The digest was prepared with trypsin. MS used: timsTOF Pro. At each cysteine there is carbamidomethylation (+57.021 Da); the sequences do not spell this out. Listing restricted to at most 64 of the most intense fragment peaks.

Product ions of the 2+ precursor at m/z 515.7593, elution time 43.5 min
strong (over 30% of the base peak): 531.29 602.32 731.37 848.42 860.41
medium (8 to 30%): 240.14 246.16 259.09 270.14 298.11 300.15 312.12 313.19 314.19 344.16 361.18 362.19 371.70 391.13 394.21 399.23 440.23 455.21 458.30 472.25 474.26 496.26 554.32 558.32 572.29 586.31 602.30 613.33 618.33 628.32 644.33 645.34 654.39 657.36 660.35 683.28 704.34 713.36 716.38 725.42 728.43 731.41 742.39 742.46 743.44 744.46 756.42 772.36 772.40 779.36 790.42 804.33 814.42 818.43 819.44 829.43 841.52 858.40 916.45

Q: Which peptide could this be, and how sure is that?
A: GIEEAGIDAR (high)

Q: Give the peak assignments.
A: 246.16 -> y(2) | 344.16 -> y(3)-NH3 | 361.18 -> y(3) | 474.26 -> y(4) | 531.29 -> y(5) | 602.32 -> y(6) | 713.36 -> y(7)-H2O | 731.37 -> y(7) | 860.41 -> y(8)

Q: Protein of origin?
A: Methionine aminopeptidase 2 (fma2, O60085), residues 235 to 244.

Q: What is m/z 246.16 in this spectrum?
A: m/z 246.16 is labelled y(2), which refers to the last 2 residues (AR), charge 1+.

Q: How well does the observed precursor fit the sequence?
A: Calculation gives m/z 515.7618, hence an error of -4.9 ppm.

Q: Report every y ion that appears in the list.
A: y2, y3, y4, y5, y6, y7 and y8.